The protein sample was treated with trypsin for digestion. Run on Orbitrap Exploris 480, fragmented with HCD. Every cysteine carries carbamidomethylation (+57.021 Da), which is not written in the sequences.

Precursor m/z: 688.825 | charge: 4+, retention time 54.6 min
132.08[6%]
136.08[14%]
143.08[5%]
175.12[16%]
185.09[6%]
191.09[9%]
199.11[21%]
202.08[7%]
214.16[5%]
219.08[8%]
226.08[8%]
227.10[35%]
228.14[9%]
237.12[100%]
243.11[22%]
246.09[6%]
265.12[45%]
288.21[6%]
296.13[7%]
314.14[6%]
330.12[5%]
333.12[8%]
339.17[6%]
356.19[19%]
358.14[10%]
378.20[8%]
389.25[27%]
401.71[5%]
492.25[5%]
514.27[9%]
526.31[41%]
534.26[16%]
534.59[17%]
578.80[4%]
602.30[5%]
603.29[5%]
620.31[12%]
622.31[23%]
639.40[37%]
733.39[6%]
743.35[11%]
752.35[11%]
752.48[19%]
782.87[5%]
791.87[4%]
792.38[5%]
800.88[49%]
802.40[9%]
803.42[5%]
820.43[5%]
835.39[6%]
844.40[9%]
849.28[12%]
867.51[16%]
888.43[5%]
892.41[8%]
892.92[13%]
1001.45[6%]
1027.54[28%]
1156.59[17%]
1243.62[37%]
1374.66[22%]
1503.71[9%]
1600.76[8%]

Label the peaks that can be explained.
175.12 = y1 +R | 288.21 = y2 +L | 389.25 = y3 +T | 526.31 = y4 +H | 639.40 = y5 +L | 752.48 = y6 +I | 867.51 = y7 +D | 1027.54 = y8 +C | 514.27 = y8^2 | 1156.59 = y9 +E | 578.80 = y9^2 | 1243.62 = y10 +S | 622.31 = y10^2 | 1374.66 = y11 +M | 1503.71 = y12 +E | 752.35 = y12^2 | 1600.76 = y13 +P | 800.88 = y13^2 | 534.26 = y13^3 | 844.40 = y14^2 +S | 265.12 = b2 +TY | 378.20 = b3 +I | 492.25 = b4 +N | 620.31 = b5 +Q | 733.39 = b6 +L | 820.43 = b7 +S | 743.35 = y12-H2O^2 | 791.87 = y13-H2O^2 | 835.39 = y14-H2O^2 | 892.41 = y15-H2O^2 | 1001.45 = y17-H2O^2 | 602.30 = b5-H2O | 237.12 = a2 | 185.09 = SP internal | 191.09 = SM-CO internal | 199.11 = PE-CO internal | 202.08 = NS internal | 219.08 = SM internal | 227.10 = PE internal | 228.14 = IN internal | 243.11 = NQ internal | 246.09 = MN internal | 296.13 = SPE-H2O internal | 314.14 = SPE internal | 333.12 = SMN internal | 356.19 = INQ internal | 358.14 = PEM internal | 136.08 = immonium Y | 534.59 = y13^3 M+1 | 792.38 = y13-H2O^2 M+1 | 892.92 = y15-H2O^2 M+1

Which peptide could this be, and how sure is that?
TYINQLSMNSPEMSECDILHTLR
Assignment confidence: 99%

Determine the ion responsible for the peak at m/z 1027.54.
m/z 1027.54 is y8: the last 8 residues (CDILHTLR), charge 1+.

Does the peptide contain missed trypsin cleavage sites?
None.